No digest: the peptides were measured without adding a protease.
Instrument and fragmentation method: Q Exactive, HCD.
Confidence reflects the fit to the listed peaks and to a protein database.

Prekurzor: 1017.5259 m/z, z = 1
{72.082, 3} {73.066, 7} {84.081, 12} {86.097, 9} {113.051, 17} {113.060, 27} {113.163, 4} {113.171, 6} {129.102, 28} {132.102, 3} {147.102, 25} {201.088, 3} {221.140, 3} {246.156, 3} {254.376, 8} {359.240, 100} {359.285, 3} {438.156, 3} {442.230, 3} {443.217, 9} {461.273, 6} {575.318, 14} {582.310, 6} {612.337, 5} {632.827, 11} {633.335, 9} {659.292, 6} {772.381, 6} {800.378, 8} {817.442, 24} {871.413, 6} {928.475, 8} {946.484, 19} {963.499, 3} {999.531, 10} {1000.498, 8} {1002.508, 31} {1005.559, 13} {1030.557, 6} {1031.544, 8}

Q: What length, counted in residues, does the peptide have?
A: A total of 9 residues.

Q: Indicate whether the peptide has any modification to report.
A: None to report.

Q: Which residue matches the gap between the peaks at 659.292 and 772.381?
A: Gap of 113.089 observed, consistent with residue mass 113.084 for leucine or isoleucine (L/I).

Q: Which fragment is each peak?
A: 246.156 -> y2, 359.240 -> y3, 575.318 -> y5, 817.442 -> y7, 946.484 -> y8, 201.088 -> b2, 443.217 -> b4, 659.292 -> b6, 772.381 -> b7, 928.475 -> b8, 1000.498 -> p-NH3, 86.097 -> imm L/I

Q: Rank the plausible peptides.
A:
- AELETDIRA | confident